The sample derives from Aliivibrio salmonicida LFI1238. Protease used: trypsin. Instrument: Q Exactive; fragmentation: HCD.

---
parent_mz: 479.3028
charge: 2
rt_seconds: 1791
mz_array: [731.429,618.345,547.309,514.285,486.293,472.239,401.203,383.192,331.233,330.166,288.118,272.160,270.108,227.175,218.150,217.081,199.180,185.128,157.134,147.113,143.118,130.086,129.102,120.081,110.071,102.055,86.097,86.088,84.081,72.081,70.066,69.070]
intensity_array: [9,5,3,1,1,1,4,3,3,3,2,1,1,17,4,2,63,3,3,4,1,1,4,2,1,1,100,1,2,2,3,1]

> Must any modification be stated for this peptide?
Negative.

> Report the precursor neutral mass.
956.591 Da. Working: subtract the proton mass 1.00728 from the m/z, then multiply by 2.

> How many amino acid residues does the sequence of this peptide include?
9 residues in total.

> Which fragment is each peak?
y1 = 147.113; y2 = 218.150; y3 = 331.233; y5 = 547.309; y6 = 618.345; y7 = 731.429; b2 = 227.175; y1-H2O = 129.102; y1-NH3 = 130.086; a2 = 199.180; internal LA-CO = 157.134; internal LA = 185.128; internal SE = 217.081; internal ASE-H2O = 270.108; internal LAS = 272.160; internal ASE = 288.118; internal SEL = 330.166; internal LASE = 401.203; immonium K-NH3 = 84.081; immonium L/I = 86.097; immonium E = 102.055

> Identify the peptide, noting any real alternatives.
{"LILASELAK": 0.99}

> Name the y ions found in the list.
y1, y2, y3, y5, y6 and y7.

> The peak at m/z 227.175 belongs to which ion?
At m/z 227.175: b2, corresponding to the first 2 residues (LI), charge 1+.

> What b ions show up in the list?
b2.

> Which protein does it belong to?
Isoleucine--tRNA ligase (ileS, B6EMY6), residues 280 to 288.